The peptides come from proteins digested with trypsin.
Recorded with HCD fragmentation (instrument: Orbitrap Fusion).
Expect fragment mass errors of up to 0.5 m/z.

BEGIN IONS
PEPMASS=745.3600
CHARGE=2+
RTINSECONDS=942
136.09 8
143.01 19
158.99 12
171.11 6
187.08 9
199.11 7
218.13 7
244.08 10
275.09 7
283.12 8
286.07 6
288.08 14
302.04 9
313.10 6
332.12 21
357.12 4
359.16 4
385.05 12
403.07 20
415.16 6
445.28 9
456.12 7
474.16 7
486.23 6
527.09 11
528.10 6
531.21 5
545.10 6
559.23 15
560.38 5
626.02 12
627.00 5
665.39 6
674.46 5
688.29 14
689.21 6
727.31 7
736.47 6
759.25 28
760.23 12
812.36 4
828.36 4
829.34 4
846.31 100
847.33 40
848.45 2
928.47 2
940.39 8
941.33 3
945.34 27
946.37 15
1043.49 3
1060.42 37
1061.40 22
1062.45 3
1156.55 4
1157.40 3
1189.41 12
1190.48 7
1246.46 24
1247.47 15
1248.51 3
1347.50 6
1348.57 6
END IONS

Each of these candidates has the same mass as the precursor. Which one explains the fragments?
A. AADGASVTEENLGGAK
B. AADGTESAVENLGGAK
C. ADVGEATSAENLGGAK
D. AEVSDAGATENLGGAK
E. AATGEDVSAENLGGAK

AATGEDVSAENLGGAK, choice E.

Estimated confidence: 0.99
Matched peaks:
- b2, 143.01
- y2, 218.13
- b3, 244.08
- y3, 275.09
- b4-18, 283.12
- y4, 332.12
- y5, 445.28
- b6-18, 527.09
- b6, 545.10
- y6, 559.23
- y6 iso1, 560.38
- y14^2, 674.46
- y7, 688.29
- y7 iso1, 689.21
- y8, 759.25
- y8 iso1, 760.23
- y9-18, 828.36
- y9-17, 829.34
- y9, 846.31
- y9 iso1, 847.33
- y10-17, 928.47
- y10, 945.34
- y10 iso1, 946.37
- y11-17, 1043.49
- y11, 1060.42
- y11 iso1, 1061.40
- y12, 1189.41
- y12 iso1, 1190.48
- y13, 1246.46
- y13 iso1, 1247.47
- y14, 1347.50
- y14 iso1, 1348.57